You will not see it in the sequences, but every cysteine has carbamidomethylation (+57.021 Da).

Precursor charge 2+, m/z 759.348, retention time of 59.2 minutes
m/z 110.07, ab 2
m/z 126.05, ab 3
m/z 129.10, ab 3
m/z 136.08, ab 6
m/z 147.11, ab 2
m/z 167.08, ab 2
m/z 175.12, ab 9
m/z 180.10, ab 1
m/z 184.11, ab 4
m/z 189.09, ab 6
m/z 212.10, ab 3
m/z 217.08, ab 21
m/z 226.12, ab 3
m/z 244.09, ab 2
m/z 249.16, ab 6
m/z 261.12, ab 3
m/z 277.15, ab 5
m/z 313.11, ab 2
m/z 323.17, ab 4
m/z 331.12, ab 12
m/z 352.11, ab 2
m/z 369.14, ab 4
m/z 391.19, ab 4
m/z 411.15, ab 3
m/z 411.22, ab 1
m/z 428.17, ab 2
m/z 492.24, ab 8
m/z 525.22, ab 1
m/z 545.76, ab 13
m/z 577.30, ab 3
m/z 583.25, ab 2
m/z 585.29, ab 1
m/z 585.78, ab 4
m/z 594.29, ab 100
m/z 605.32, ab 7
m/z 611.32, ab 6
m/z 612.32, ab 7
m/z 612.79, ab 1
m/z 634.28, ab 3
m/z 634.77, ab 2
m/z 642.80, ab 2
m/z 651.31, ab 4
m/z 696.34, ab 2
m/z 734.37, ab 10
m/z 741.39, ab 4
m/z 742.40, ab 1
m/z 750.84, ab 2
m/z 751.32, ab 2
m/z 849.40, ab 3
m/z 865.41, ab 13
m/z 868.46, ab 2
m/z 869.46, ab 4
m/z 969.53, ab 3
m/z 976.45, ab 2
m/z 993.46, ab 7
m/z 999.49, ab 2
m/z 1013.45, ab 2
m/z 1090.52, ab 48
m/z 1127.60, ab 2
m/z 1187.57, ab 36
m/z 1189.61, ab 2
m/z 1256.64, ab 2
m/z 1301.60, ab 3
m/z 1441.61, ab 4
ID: SENPPQMEITSER
Probability correct: 99%
PTMs: none; Chemical formula: C61H100N18O25S; Bond coverage: 10 of 12; Precursor neutral mass: 1516.681 Da; Residues whose order the peaks leave open: S1-E2, S11-E12
Assignments: y1 175.12 | internal NP-CO 184.11 | a2 189.09 | internal NP 212.10 | b2 217.08 | internal PQ 226.12 | internal EN 244.09 | b3-H2O 313.11 | internal PPQ 323.17 | b3 331.12 | y3 391.19 | b4-NH3 411.15 | b4 428.17 | y4 492.24 | y9^2 545.76 | internal PPQME 583.25 | y10-H2O^2 585.29 | y10-NH3^2 585.78 | y10^2 594.29 | y5 605.32 | y11-NH3^2 642.80 | y11^2 651.31 | y6 734.37 | prec-NH3^2 750.84 | y7 865.41 | y8 993.46 | y9 1090.52 | y10 1187.57

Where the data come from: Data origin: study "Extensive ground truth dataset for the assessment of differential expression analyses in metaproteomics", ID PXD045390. The protein sample was treated with trypsin for digestion. Note that the data were acquired on Orbitrap Exploris 480 with HCD fragmentation.